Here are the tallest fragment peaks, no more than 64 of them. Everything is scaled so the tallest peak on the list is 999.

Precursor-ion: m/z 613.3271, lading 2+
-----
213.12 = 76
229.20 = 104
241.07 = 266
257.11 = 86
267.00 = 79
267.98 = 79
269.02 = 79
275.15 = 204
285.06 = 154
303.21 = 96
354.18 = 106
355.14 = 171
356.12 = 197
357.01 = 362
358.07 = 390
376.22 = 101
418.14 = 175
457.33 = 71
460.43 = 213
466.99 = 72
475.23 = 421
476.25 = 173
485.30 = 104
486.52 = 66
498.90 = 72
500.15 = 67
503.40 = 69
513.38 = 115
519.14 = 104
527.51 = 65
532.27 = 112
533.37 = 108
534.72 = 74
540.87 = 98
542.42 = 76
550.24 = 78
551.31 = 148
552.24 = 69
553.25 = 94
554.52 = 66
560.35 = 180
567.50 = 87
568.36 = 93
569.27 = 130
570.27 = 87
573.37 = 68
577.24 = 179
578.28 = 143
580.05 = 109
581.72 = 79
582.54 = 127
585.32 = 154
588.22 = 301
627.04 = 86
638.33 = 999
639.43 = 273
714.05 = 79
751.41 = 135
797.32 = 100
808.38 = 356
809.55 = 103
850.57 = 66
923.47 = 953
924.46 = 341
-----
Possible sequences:
1. (+42.01)-FLDGIYVQTK (0.80)
2. something else (0.20)
Neutral mass: 1224.640 Da
Fragment matches: 376.22 -> y3 +QTK; 638.33 -> y5 +YV; 751.41 -> y6 +I; 808.38 -> y7 +G; 923.47 -> y8 +D; 303.21 -> b2 +(+42.01)-FL; 418.14 -> b3 +D; 588.22 -> b5 +GI; 285.06 -> b2-H2O; 275.15 -> a2; 475.23 -> y4 or b4; 639.43 -> y5 iso1; 809.55 -> y7 iso1; 924.46 -> y8 iso1

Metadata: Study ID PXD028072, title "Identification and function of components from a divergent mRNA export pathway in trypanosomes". The sample was taken from Trypanosoma cruzi Dm28c. Conditions of this sample: strain: Dm28c; treatment: pull-down bait TcSub2. Protein digestion was performed with trypsin. Instrument: LTQ Orbitrap XL ETD. Expect fragment mass errors of up to 0.5 m/z.